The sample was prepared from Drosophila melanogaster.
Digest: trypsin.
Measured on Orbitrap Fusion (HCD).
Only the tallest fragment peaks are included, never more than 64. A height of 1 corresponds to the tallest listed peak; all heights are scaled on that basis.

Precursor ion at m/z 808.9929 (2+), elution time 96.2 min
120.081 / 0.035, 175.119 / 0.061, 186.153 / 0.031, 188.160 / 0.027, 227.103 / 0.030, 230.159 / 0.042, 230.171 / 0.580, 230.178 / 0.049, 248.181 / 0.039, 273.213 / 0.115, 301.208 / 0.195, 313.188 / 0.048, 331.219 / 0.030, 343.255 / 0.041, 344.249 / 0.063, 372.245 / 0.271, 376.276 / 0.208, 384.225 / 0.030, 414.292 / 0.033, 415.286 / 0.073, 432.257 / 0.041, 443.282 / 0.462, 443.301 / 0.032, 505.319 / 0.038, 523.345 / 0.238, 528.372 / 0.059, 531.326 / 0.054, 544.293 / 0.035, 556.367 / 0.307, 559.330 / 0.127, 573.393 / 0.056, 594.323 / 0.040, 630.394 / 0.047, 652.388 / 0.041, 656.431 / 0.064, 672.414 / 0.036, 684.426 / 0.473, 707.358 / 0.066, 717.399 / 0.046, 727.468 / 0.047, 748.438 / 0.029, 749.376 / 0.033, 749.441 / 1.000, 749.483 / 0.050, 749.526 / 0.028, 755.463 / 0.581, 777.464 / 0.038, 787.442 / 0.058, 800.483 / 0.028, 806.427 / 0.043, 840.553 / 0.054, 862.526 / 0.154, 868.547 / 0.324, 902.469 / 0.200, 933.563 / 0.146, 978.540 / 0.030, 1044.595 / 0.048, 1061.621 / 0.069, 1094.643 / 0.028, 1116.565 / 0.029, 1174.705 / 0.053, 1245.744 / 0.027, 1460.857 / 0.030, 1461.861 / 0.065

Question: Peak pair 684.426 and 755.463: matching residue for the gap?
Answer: Spacing 71.037 -> alanine (A), residue mass 71.037.

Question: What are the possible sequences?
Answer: (tmt)-AAALQALPEFK(tmt) (high, 99%)

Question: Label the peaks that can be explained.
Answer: 376.276: y1; 523.345: y2; 652.388: y3; 749.441: y4; 862.526: y5; 933.563: y6; 1061.621: y7; 1174.705: y8; 1245.744: y9; 301.208: b1; 372.245: b2; 443.282: b3; 556.367: b4; 684.426: b5; 755.463: b6; 868.547: b7; 1094.643: b9; 1044.595: y7-NH3; 273.213: a1; 344.249: a2; 415.286: a3; 528.372: a4; 656.431: a5; 727.468: a6; 840.553: a7; 800.483: prec-NH3²⁺; 227.103: internal PE; 313.188: internal ALQ; 384.225: internal AALQ; 120.081: immonium F; 230.171: whole tag

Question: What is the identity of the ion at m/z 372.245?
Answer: m/z 372.245 is labelled b2, which refers to the first 2 residues (AA), charge 1+.

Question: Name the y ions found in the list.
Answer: y1, y2, y3, y4, y5, y6, y7, y8 and y9.